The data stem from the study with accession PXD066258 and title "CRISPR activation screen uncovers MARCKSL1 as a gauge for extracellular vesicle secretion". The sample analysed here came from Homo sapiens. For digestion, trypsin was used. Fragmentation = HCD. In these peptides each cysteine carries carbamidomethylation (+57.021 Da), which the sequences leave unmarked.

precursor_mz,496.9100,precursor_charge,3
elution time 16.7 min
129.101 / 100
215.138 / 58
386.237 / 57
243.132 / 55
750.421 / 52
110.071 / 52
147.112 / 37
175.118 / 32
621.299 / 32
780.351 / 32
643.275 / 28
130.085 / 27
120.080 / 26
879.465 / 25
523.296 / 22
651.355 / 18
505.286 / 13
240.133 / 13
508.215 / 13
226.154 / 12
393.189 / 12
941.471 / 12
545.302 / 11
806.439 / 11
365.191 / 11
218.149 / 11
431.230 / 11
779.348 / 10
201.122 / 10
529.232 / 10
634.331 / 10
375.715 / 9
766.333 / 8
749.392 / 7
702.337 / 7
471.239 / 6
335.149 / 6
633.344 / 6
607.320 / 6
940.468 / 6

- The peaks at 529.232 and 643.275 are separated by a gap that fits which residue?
  The separation is 114.043, consistent with asparagine (N) at residue mass 114.043.

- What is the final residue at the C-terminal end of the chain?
  R, arginine.

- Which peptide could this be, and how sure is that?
  ERQDNPKLDSMR
Est. probability: 0.99
Other candidates: -

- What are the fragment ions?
  175.12 y1, 393.19 y3, 508.22 y4, 529.23 b4, 621.30 y5, 643.28 b5, 749.39 y6

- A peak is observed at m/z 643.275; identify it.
  The ion at m/z 643.275 is b5, corresponding to the first 5 residues (ERQDN), charge 1+.

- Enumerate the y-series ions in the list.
  y1, y3, y4, y5 and y6.